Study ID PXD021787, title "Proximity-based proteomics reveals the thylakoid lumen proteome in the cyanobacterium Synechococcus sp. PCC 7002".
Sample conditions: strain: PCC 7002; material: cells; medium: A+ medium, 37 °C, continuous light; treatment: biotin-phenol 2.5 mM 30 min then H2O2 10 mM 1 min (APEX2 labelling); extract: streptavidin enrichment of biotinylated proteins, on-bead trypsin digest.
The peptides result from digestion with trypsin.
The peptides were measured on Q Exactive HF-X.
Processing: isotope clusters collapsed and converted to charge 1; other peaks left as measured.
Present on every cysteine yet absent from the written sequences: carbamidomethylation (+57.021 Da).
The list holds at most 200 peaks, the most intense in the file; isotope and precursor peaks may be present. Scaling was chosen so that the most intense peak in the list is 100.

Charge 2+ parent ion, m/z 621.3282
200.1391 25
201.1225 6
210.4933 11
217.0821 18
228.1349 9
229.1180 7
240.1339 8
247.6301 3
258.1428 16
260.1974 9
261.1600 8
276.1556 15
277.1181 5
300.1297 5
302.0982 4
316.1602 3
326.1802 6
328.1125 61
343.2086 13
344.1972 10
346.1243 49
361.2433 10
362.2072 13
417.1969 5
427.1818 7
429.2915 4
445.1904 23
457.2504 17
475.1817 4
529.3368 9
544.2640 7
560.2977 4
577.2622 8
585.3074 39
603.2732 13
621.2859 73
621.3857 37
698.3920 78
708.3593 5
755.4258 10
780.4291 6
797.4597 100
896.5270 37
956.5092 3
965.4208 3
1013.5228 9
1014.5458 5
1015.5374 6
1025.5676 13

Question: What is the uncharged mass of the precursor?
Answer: 1240.642 Da; that is (m/z − 1.00728) times 2.

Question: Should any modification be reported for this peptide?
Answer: The answer is no.

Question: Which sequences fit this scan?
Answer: DTEVVLQNPAR (confident, 99%)

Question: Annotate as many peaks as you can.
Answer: 343.2086 = y3 +PAR, 457.2504 = y4 +N, 585.3074 = y5 +Q, 698.3920 = y6 +L, 797.4597 = y7 +V, 896.5270 = y8 +V, 1025.5676 = y9 +E, 217.0821 = b2 +DT, 346.1243 = b3 +E, 445.1904 = b4 +V, 544.2640 = b5 +V, 326.1802 = y3-NH3, 780.4291 = y7-NH3, 328.1125 = b3-H2O, 427.1818 = b4-H2O, 417.1969 = a4, 201.1225 = internal EV-CO, 229.1180 = internal EV

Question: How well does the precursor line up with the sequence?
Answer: Against the calculated m/z of 621.3279, the error is +0.5 ppm.